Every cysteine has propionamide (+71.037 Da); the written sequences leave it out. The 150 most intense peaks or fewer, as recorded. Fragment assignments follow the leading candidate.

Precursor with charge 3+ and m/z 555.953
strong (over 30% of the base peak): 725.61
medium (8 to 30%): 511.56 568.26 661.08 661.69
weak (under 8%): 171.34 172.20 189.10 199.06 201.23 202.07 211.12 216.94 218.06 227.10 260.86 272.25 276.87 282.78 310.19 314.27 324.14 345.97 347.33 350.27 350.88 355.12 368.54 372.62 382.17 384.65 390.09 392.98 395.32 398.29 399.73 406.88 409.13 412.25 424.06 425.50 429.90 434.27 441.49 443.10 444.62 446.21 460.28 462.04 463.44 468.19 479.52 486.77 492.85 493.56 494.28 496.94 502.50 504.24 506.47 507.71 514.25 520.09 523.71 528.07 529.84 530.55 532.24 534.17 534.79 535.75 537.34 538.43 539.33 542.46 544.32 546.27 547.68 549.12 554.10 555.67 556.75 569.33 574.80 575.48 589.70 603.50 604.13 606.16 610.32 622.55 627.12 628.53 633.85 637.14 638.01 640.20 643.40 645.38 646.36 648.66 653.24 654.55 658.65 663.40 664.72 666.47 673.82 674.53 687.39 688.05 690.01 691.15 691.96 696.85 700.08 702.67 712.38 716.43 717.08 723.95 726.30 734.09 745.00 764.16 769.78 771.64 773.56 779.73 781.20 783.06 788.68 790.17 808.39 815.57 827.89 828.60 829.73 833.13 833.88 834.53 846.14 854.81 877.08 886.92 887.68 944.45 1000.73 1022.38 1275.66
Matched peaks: y6++ at 372.62 | y7++ at 429.90 | y8++ at 511.56 | y10++ at 603.50 | y11++ at 661.08 | y12++ at 725.61 | b2 at 216.94 | b5 at 532.24 | b6 at 645.38 | b10++ or y9++ at 568.26
Match: SEEDALYDVLRLSR, probability 99%
Mods: none; Chemical formula: C71H116N20O26; Intensity explained: 51%; Backbone bonds with an ion: 7 of 13; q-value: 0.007; Termini: one end was not made by the enzyme; Stretches of unproven order: S1-E2, V9-R14

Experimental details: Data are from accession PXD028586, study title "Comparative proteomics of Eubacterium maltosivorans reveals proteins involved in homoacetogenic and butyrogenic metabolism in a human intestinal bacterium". organism=Eubacterium maltosivorans. Cleavage enzyme: trypsin. Measured on LTQ Orbitrap (CID). Fragments were measured at unit resolution, so match them within 0.5 m/z.